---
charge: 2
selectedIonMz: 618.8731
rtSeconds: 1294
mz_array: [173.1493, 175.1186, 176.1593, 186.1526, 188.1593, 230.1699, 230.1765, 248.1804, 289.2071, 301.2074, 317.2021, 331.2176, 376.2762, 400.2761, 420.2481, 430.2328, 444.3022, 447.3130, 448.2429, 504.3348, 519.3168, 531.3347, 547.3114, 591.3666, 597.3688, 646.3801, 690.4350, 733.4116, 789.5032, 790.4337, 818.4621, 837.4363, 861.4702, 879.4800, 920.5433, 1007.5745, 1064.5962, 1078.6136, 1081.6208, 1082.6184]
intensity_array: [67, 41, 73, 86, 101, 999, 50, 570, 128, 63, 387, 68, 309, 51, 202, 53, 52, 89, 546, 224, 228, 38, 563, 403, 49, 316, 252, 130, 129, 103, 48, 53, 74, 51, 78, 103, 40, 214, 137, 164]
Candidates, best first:
1. (tmt)-SMVVSGAK(tmt)	99%
Formula: C48[13C]8H99N11[15N]2O15S
Precursor error: +0.2 ppm
Bond coverage: 7 of 7
Protein match: DNA-directed RNA polymerase subunit (Polr2a, D4A5A6)
Location: 768-775
Taxon: Rattus norvegicus
Neutral mass: 1235.732 Da
Residues the ladder does not order: none
Fragment matches:
y_1 +K(tmt)	376.28
y_2 +A	447.31
y_3 +G	504.33
y_4 +S	591.37
y_5 +V	690.44
y_6 +V	789.50
y_7 +M	920.54
b_1 +(tmt)-S	317.20
b_2 +M	448.24
b_3 +V	547.31
b_4 +V	646.38
b_5 +S	733.41
b_6 +G	790.43
b_7 +A	861.47
b_2-H2O	430.23
a_1	289.21
a_2	420.25
a_3	519.32
whole tag	230.17

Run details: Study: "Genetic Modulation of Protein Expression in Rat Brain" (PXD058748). Sample: Rattus norvegicus. Conditions of this sample: material: whole brain. Proteolysis: trypsin. Acquired on Orbitrap Fusion with HCD.